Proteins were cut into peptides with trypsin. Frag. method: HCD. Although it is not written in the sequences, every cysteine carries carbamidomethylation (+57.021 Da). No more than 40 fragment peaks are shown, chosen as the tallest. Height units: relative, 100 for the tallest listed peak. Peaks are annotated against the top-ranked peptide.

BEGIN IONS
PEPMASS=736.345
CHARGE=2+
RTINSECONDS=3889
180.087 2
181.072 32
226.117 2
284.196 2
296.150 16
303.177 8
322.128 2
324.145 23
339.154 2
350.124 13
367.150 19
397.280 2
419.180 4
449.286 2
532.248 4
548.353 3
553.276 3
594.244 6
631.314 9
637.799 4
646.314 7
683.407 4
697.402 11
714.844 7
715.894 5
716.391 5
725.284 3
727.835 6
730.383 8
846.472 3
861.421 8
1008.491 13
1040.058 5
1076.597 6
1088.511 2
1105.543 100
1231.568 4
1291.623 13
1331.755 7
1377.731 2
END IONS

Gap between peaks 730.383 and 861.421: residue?
For a gap of 131.038, the match is methionine (M), with residue mass 131.040.

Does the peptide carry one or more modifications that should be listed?
Yes. Mods: carbamylation on the N-terminus.

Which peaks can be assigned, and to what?
- 303.177: y3 +AGR
- 532.248: y5 +ND
- 631.314: y6 +V
- 730.383: y7 +V
- 861.421: y8 +M
- 1008.491: y9 +F
- 1105.543: y10 +P
- 553.276: y10^2+
- 1291.623: y11 +W
- 646.314: y11^2+
- 181.072: b1 +[+43.0058]-H
- 367.150: b2 +W
- 1088.511: y10-17
- 637.799: y11-17^2+
- 339.154: a2
- 727.835: p-17^2+

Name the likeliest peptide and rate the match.
[+43.0058]-HWPFMVVNDAGR
Posterior probability: 0.99

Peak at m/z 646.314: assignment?
m/z: 646.314 | Ion: y11^2+ | Description: the last 11 residues (WPFMVVNDAGR), charge 2+

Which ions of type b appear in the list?
b1 and b2.

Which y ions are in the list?
y3, y5, y6, y7, y8, y9, y10 and y11.